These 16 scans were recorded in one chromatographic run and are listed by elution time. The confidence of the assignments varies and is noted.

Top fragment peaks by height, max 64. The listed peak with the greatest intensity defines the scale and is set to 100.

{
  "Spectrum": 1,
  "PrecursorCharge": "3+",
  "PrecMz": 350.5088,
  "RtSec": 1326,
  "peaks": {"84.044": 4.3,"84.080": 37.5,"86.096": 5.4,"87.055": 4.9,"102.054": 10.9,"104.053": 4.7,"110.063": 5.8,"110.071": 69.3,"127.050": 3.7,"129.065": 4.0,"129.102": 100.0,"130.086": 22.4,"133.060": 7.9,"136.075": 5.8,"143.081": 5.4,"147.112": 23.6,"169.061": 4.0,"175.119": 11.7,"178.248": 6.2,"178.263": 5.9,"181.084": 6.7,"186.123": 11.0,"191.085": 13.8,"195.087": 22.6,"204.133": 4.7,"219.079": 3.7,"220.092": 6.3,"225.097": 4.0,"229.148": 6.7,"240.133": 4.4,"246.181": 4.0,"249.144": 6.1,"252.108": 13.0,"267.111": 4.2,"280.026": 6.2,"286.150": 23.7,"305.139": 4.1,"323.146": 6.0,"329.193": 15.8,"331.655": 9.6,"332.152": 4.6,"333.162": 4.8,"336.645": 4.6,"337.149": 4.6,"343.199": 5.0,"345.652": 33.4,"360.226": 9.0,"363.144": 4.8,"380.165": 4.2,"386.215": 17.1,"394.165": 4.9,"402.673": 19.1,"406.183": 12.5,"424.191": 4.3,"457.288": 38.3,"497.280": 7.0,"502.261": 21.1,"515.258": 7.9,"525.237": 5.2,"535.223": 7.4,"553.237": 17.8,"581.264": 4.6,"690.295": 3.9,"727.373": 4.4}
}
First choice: HGQTEHNVK - 99%
Peak annotations:
ion	m/z
imm. E-H2O	84.044
imm. K-NH3	84.080
imm. N	87.055
imm. E	102.054
imm. H	110.071
y1-H2O	129.102
y1-NH3	130.086
y1	147.112
b2	195.087
y2	246.181
y4++	249.144
b3-H2O	305.139
b3	323.146
b6-H2O++	336.645
y3-NH3	343.199
b6++	345.652
y3	360.226
b7++	402.673
b4-H2O	406.183
b4	424.191
y4	497.280
a5	525.237
b5-H2O	535.223
b5	553.237
b6	690.295
y6	727.373

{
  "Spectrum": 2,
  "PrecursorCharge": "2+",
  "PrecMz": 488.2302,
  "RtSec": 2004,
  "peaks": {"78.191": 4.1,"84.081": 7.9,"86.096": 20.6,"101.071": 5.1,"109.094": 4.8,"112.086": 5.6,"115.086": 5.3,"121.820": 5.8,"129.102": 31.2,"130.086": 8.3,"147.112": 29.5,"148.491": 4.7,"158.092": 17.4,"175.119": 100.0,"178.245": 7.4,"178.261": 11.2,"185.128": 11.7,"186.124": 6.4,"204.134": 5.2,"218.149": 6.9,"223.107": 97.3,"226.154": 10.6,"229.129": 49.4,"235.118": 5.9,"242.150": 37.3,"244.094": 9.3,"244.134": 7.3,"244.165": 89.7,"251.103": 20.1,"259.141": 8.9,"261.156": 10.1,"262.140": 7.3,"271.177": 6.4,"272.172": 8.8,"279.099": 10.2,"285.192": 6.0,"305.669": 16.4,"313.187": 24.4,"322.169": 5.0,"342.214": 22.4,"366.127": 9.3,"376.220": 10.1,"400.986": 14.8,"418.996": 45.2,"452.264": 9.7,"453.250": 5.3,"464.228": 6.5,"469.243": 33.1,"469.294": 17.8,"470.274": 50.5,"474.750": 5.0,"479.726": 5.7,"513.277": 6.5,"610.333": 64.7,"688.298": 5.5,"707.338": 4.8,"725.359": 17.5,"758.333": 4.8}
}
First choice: SYDPHTQK - 99%
Peak annotations:
ion	m/z
imm. K-NH3	84.081
imm. Q	101.071
y1-H2O	129.102
y1-NH3	130.086
y1	147.112
a2	223.107
b2	251.103
y5++	305.669
b3	366.127
y3	376.220
internal PHTQ	464.228
y4	513.277
y5	610.333
y6-H2O	707.338
y6	725.359

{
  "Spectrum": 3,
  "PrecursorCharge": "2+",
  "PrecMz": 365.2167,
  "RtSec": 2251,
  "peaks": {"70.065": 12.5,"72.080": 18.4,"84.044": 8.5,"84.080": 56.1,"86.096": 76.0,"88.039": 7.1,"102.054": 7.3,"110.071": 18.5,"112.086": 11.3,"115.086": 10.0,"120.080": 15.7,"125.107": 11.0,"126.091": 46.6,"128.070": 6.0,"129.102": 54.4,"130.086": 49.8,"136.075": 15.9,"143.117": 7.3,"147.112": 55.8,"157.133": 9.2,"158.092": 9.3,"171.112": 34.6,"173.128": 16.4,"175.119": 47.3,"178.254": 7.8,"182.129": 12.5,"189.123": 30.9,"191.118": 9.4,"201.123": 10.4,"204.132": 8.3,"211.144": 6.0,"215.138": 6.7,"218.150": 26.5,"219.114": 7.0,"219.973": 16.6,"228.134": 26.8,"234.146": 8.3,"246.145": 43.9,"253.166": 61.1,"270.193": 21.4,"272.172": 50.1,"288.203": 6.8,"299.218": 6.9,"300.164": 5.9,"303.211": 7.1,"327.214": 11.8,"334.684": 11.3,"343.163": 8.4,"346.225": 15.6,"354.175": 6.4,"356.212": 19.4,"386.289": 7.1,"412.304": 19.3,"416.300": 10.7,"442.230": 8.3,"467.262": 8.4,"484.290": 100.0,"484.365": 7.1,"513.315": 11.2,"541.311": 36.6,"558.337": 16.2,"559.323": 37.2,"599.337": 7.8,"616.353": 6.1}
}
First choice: AVGDVLR - 80%; VASSPLR - 5%
The fragments do not clearly separate these candidates.
Peak annotations, taking the likeliest candidate:
ion	m/z
imm. V	72.080
imm. L/I	86.096
imm. D	88.039
imm. R-NH3	112.086
a2	143.117
y1-NH3	158.092
b2	171.112
y1	175.119
b3	228.134
y2-H2O	270.193
y2	288.203
b4	343.163
precursor-H2O++	356.212
b5	442.230
y4-H2O	484.290
y5-H2O	541.311
y5	559.323

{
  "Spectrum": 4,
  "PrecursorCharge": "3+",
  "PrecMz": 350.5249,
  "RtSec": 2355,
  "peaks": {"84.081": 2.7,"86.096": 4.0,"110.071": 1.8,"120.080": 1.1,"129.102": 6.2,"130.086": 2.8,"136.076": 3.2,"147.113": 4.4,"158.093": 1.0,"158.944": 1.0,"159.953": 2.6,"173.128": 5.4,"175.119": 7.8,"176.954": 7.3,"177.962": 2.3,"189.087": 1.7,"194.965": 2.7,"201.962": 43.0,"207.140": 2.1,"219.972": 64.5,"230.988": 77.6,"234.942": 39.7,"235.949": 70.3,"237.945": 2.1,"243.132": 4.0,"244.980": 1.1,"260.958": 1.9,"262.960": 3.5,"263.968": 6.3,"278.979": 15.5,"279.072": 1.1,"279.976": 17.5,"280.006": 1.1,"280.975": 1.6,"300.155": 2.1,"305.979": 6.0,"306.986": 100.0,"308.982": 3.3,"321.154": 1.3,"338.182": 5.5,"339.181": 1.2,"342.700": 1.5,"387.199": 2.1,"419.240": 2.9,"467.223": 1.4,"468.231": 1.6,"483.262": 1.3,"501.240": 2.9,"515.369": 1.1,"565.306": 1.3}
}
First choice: RRGDNLYR - 90%
Peak annotations:
ion	m/z
imm. L/I	86.096
imm. Y	136.076
y1-NH3	158.093
y1	175.119
b4++	243.132
b5++	300.155
y2-NH3	321.154
y2	338.182
b4-NH3	468.231
y4	565.306

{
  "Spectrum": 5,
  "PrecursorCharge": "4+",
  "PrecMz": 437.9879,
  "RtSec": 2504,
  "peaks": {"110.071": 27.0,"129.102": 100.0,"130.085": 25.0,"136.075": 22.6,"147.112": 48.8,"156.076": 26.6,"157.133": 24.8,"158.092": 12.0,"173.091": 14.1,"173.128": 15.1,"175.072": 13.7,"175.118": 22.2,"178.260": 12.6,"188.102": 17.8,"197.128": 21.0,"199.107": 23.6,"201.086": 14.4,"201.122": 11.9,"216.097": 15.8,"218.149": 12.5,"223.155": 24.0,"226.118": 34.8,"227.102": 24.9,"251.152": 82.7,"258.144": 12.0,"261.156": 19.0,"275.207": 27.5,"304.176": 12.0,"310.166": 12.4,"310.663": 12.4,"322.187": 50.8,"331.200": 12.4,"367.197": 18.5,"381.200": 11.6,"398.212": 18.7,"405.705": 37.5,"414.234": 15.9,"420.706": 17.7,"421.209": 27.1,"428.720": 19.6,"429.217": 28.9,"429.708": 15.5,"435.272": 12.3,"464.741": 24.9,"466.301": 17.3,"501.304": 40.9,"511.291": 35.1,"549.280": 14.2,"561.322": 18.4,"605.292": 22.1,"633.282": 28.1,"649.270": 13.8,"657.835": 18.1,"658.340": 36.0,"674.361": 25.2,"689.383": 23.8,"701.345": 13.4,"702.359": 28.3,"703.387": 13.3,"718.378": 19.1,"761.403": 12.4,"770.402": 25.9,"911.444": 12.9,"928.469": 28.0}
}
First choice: ALHISGNKPESNPEKK - 90%
Peak annotations:
ion	m/z
imm. H	110.071
y1-H2O	129.102
y1-NH3	130.085
y1	147.112
a2	157.133
y4++	251.152
internal ISG	258.144
y2	275.207
b3-H2O	304.176
y8+++	310.166
b3	322.187
b4	435.272
y8++	464.741
y4	501.304
b6-H2O	561.322
y12++	657.835
y8-NH3	911.444
y8	928.469

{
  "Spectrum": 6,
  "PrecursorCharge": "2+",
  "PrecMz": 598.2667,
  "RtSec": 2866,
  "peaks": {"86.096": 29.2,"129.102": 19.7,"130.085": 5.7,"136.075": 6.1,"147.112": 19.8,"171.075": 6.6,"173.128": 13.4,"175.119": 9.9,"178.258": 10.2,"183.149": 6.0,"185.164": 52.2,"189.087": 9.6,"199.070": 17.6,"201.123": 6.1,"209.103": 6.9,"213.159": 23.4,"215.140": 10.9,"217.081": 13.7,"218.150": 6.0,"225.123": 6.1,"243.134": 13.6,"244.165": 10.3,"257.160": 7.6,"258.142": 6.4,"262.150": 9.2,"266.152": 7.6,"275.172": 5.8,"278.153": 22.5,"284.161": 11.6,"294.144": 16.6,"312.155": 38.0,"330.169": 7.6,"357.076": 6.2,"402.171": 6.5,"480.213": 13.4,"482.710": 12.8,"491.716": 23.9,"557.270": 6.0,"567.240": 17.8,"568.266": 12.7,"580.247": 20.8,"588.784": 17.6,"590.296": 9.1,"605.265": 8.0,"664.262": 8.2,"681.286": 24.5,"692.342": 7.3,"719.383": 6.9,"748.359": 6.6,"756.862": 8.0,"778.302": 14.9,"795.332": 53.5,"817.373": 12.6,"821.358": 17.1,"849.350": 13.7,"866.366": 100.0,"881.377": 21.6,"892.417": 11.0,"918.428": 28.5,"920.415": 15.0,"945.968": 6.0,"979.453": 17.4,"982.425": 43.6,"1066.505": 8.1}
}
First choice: ESIANNSSDMK - 99%
Peak annotations:
ion	m/z
imm. L/I	86.096
y1-H2O	129.102
y1-NH3	130.085
y1	147.112
internal SI-CO	173.128
a2	189.087
b2-H2O	199.070
internal SI	201.123
b2	217.081
y2	278.153
b3-H2O	312.155
b3	330.169
y4	480.213
y5	567.240
y6-NH3	664.262
y6	681.286
y7-NH3	778.302
y7	795.332
y8-NH3	849.350
y8	866.366
y9	979.453

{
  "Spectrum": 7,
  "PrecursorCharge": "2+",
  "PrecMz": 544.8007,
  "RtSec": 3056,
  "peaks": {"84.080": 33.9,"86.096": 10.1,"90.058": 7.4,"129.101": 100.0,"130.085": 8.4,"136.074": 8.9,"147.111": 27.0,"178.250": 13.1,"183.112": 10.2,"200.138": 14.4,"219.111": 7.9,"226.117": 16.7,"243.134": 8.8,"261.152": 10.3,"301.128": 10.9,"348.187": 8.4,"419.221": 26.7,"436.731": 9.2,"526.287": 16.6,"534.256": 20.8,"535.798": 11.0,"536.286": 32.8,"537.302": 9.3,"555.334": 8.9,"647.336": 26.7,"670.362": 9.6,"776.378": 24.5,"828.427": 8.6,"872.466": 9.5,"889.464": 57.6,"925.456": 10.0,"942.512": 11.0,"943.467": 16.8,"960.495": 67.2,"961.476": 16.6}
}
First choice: KALELDASNK - 99%
Peak annotations:
ion	m/z
imm. K-NH3	84.080
imm. L/I	86.096
y1-H2O	129.101
y1-NH3	130.085
y1	147.111
b2-NH3	183.112
b2	200.138
internal LE	243.134
y2	261.152
y3	348.187
y4	419.221
y5	534.256
precursor-H2O++	535.798
precursor-NH3++	536.286
y6	647.336
y7	776.378
y8	889.464
b9-NH3	925.456
y9-NH3	943.467
y9	960.495

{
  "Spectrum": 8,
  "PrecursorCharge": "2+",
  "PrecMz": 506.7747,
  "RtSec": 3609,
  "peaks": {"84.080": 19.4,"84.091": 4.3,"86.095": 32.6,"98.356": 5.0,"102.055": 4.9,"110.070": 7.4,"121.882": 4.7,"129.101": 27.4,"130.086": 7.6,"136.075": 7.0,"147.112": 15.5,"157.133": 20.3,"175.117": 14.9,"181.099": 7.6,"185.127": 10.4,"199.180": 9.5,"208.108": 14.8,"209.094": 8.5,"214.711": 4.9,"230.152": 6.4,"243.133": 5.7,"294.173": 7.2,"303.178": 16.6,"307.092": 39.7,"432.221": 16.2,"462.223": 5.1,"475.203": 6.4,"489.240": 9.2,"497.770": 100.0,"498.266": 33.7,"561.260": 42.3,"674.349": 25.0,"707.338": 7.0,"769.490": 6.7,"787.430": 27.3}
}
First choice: QPLLEEQR - 99%
Peak annotations:
ion	m/z
imm. L/I	86.095
imm. E	102.055
y1	175.117
b2-H2O	208.108
b2-NH3	209.094
internal LE	243.133
y2	303.178
y3	432.221
precursor-H2O++	497.770
precursor-NH3++	498.266
y4	561.260
y5	674.349
y6	787.430

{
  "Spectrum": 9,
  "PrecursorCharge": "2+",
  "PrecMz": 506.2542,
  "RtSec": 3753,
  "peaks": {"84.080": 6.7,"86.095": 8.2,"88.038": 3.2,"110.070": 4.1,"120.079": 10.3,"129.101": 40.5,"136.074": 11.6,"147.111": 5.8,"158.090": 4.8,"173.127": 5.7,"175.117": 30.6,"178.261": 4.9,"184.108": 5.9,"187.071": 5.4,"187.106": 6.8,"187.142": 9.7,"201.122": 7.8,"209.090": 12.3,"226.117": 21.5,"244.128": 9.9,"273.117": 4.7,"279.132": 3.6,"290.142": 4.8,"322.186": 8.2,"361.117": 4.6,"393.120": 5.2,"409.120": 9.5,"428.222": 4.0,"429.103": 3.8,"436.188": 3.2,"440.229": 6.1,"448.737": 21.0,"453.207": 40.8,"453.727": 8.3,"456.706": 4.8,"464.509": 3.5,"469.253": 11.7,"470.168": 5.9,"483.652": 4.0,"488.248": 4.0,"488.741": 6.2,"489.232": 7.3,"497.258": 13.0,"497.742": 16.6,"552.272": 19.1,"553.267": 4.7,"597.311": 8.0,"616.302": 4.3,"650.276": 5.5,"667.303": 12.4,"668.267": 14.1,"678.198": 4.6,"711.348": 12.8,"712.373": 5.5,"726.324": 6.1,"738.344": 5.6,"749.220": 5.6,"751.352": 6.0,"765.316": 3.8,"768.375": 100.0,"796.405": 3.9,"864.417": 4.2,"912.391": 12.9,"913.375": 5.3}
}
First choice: DKGNQFFR - 99%
Peak annotations:
ion	m/z
imm. K-NH3	84.080
a1	88.038
imm. F	120.079
y1-NH3	158.090
y1	175.117
b2-H2O	226.117
b2	244.128
y2	322.186
internal KGNQ	428.222
y7-NH3++	440.229
y7++	448.737
y3	469.253
precursor-NH3++	497.742
y4	597.311
y5	711.348
y6-NH3	751.352
y6	768.375

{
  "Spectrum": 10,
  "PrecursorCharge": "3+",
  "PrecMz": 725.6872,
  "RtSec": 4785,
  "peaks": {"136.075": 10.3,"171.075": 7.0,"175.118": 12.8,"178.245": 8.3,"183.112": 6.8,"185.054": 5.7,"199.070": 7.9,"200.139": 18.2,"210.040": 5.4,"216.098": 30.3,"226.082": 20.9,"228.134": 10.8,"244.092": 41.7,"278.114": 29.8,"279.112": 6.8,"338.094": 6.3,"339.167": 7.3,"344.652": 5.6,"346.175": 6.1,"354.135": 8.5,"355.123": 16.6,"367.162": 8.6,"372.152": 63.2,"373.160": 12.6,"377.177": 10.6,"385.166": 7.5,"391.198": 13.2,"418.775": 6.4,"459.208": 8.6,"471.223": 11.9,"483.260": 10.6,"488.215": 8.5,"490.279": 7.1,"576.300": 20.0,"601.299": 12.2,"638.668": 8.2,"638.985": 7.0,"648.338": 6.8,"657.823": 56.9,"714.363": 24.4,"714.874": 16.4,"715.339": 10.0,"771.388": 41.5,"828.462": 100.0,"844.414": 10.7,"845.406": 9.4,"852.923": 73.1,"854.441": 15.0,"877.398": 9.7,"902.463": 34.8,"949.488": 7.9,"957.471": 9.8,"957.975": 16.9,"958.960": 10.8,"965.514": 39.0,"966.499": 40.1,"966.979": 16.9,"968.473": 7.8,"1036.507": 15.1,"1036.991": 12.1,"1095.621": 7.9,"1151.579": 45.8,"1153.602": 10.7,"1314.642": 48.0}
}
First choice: NEQVYNIYGEHPNSELLR - 99%
Peak annotations:
ion	m/z
imm. Y	136.075
y1	175.118
internal QV-CO	200.139
a2	216.098
b2-H2O	226.082
internal QV	228.134
b2	244.092
internal YN	278.114
b3-H2O	354.135
b3-NH3	355.123
b3	372.152
internal QVY	391.198
b4	471.223
y8++	483.260
y10++	576.300
y11++	657.823
y12++	714.363
y13++	771.388
y7	828.462
y14-NH3++	844.414
y14++	852.923
y15++	902.463
y16-H2O++	957.471
y16-NH3++	957.975
y8	965.514
y16++	966.499
y10	1151.579
y11	1314.642

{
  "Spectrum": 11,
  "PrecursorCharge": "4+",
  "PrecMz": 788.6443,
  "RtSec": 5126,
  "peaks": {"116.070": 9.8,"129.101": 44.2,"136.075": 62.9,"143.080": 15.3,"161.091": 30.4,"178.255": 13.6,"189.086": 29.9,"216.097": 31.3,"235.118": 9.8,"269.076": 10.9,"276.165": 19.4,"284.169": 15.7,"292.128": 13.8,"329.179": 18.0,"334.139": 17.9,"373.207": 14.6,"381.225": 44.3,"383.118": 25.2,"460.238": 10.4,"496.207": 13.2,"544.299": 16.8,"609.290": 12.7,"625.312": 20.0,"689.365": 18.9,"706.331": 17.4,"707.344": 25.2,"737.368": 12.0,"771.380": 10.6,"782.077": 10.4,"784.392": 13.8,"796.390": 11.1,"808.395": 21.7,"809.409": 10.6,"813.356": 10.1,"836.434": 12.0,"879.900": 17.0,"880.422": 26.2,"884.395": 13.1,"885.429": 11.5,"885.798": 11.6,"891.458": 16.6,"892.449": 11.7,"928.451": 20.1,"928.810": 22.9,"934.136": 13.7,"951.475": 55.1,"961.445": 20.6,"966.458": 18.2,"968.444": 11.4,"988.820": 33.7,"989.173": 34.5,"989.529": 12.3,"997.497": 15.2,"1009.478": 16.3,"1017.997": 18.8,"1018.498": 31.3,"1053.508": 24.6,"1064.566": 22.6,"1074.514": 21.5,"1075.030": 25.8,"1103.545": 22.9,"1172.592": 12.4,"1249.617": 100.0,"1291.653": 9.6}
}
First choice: STYQESLHGISEDLTLKPVSSATYYPHK - 90%
Peak annotations:
ion	m/z
y1-H2O	129.101
imm. Y	136.075
a2	161.091
b2	189.086
y2	284.169
b3-H2O	334.139
y3	381.225
y4	544.299
y11++	625.312
y12++	689.365
y5	707.344
precursor-NH3++++	784.392
y6	808.395
y24+++	891.458
y25+++	934.136
y8	966.458
y9	1053.508
b22++	1172.592
y11	1249.617

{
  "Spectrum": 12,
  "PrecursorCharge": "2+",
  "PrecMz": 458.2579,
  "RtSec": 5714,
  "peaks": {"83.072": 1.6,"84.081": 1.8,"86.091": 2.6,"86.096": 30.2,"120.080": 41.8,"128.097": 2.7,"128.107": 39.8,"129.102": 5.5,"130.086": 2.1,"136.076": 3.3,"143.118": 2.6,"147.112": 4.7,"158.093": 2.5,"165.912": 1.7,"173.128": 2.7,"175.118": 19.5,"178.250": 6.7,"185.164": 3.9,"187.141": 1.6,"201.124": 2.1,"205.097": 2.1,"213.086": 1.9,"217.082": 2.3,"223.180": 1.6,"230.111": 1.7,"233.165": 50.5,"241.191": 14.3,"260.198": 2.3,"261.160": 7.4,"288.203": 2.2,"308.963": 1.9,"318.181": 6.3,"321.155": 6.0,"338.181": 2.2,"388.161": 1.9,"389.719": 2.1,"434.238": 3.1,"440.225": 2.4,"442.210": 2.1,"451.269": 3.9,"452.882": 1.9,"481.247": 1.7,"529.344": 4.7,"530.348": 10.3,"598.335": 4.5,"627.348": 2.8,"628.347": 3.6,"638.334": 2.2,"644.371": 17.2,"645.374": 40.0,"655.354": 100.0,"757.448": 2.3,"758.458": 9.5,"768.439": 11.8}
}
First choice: FIGFLYR - 99%
Peak annotations:
ion	m/z
imm. L/I	86.096
imm. F	120.080
imm. Y	136.076
y1-NH3	158.093
y1	175.118
internal GF	205.097
a2	233.165
b2	261.160
b3	318.181
y2-NH3	321.155
y2	338.181
y3-NH3	434.238
y3	451.269
internal GFLY	481.247
y4	598.335
y5-NH3	638.334
y5	655.354
y6	768.439

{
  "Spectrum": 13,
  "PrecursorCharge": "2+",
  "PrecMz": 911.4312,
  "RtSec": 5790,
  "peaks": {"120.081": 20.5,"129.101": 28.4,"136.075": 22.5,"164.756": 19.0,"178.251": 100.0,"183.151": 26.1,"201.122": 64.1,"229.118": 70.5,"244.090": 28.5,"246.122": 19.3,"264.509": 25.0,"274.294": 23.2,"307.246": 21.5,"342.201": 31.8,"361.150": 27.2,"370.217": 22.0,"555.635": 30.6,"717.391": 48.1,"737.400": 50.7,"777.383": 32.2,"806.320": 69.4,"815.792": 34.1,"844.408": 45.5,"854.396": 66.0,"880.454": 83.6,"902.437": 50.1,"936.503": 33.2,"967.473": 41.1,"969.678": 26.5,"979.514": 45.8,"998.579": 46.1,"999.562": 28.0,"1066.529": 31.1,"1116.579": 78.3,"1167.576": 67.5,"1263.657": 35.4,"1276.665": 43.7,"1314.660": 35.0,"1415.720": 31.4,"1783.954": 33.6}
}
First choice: EGGYTFTVLAYTDADAK - 90%
Peak annotations:
ion	m/z
imm. F	120.081
y1-H2O	129.101
imm. Y	136.075
y2-NH3	201.122
b3	244.090
y8	854.396
precursor-H2O++	902.437
y9	967.473
y10	1066.529
y11	1167.576
y12	1314.660
y13	1415.720

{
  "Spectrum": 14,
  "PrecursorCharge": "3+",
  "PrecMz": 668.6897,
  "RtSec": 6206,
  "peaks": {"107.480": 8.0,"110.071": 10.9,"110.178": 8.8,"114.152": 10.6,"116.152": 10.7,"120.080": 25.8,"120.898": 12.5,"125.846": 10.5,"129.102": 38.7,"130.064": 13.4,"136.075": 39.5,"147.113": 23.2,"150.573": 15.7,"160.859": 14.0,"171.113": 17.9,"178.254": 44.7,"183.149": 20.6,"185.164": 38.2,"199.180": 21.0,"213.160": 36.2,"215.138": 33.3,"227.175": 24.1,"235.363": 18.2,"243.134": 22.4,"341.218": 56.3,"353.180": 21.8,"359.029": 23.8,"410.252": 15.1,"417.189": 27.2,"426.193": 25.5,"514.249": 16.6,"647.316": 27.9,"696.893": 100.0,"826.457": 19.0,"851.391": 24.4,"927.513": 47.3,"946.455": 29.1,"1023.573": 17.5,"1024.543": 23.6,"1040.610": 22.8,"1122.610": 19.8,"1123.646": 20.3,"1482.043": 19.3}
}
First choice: DHVHQFSIITDLLGSPPK - 90%
Peak annotations:
ion	m/z
imm. H	110.071
imm. F	120.080
y1-H2O	129.102
y1	147.113
y3++	171.113
y3	341.218
b7-H2O++	417.189
b7++	426.193
b11++	647.316
y8	826.457
b7	851.391
y9	927.513
b8-H2O	946.455
y10-NH3	1023.573
y10	1040.610

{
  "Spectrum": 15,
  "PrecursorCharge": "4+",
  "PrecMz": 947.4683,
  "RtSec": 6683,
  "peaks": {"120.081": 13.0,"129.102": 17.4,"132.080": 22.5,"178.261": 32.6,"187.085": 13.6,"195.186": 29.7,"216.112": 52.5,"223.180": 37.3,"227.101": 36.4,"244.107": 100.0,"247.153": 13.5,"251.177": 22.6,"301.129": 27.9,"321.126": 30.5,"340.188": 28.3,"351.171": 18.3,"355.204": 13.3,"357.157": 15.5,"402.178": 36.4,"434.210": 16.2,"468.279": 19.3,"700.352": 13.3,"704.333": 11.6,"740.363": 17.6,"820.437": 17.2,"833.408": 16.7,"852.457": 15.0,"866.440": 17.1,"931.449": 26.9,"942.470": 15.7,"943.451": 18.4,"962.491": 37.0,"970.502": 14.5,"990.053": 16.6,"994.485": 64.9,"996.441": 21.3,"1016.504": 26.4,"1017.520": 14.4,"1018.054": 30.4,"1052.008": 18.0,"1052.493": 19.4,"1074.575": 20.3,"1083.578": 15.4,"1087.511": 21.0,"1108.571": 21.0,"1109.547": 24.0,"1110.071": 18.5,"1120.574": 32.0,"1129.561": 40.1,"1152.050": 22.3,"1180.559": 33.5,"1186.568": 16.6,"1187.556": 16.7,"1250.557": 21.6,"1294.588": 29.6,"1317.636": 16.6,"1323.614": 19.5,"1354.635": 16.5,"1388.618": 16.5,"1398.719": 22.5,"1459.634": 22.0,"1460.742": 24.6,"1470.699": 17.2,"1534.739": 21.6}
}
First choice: GWGTPEIKPYQNLSLDPSAVVFHYAFELFEGM(ox)K - 90%
Peak annotations:
ion	m/z
imm. F	120.081
y1-H2O	129.102
a2	216.112
b2	244.107
b3	301.129
internal PEI	340.188
y3	351.171
b4	402.178
internal PEIK	468.279
y6	740.363
y17++	994.485
b27+++	1016.504
y18++	1052.008
y9	1087.511
b10	1129.561
y20++	1152.050
y10	1250.557
b12-NH3	1354.635
y12-CH4SO	1470.699

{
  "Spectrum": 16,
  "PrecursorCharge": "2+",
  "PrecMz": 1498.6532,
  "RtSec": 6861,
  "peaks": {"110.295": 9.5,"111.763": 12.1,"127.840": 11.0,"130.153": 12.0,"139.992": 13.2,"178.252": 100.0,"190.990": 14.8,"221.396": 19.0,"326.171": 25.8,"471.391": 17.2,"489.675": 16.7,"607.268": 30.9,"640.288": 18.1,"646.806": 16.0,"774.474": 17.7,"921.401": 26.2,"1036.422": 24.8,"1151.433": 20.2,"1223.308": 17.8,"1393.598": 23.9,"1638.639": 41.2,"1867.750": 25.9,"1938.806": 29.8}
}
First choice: NSGFDPLDVLAMVEDELDDAQDSDETR - 90%
Peak annotations:
ion	m/z
internal DPL	326.171
y5	607.268
y8	921.401
y9	1036.422
y10	1151.433
y12	1393.598
y16	1867.750
y17	1938.806

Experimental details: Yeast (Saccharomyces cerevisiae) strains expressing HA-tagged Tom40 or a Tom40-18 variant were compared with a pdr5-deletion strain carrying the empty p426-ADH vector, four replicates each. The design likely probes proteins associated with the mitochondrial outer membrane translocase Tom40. Recorded for this sample: organism: Saccharomyces cerevisiae. For digestion, trypsin was used. Fragmentation type: HCD.